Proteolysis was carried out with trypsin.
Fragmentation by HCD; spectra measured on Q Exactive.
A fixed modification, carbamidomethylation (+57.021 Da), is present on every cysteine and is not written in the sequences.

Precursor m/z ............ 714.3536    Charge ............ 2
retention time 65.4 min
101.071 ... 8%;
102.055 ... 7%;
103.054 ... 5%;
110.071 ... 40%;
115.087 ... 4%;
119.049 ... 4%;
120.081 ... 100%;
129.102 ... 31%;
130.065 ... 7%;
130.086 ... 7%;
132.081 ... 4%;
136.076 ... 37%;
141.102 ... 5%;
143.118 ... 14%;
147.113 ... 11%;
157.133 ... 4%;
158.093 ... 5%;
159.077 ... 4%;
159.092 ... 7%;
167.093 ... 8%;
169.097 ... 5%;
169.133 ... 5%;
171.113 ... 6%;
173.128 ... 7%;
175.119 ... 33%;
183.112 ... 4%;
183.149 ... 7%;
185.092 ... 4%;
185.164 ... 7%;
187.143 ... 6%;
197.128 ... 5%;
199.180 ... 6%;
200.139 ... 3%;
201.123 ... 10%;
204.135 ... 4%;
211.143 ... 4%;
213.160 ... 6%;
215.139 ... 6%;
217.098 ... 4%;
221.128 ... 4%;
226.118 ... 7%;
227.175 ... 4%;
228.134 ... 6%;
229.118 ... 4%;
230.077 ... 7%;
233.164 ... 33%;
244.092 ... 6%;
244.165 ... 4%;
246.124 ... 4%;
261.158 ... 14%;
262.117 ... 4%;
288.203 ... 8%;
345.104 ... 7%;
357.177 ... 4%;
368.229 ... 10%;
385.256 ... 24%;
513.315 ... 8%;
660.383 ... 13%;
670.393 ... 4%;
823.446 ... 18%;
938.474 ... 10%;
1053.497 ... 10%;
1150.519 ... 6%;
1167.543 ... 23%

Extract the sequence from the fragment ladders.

At charge 2+, a precursor m/z of 714.3536 gives a neutral mass of 1426.693 Da.

y series read C-terminus first; origin at water plus a proton (19.018):
y1 175.119: +156.101 = R
y2 288.203: +113.084 = L/I
y3 385.256: +97.053 = P
y4 513.315: +128.059 = Q
y5 660.383: +147.068 = F
y6 823.446: +163.063 = Y
y7 938.474: +115.028 = D
y8 1053.497: +115.023 = D
y9 1167.543: +114.046 = N
The last y ion falls 260.16 short of MH+, which corresponds to a mass that would fit F + L/I

So far the sequence reads [260.16 Da]NDDYFQPLR, with masses in place of the unread parts. L is written for L/I.

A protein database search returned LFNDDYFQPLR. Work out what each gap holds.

LF weighs 260.152, for the gap of 260.16.
Calculated mass 1426.688 Da; observed 1426.693 Da.

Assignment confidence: confident, 99%
Labelled peaks:
- y1 +R, 175.12
- y2 +L, 288.20
- y3 +P, 385.26
- y4 +Q, 513.32
- y5 +F, 660.38
- y6 +Y, 823.45
- y7 +D, 938.47
- y8 +D, 1053.50
- y9 +N, 1167.54
- b2 +LF, 261.16
- y1-NH3, 158.09
- y3-NH3, 368.23
- y9-NH3, 1150.52
- a2, 233.16
- int(PL-CO), 183.15
- int(PL), 211.14
- int(QP), 226.12
- int(ND), 230.08
- int(FN), 262.12
- int(NDD), 345.10
- Imm-Q, 101.07
- Imm-F, 120.08
- Imm-Y, 136.08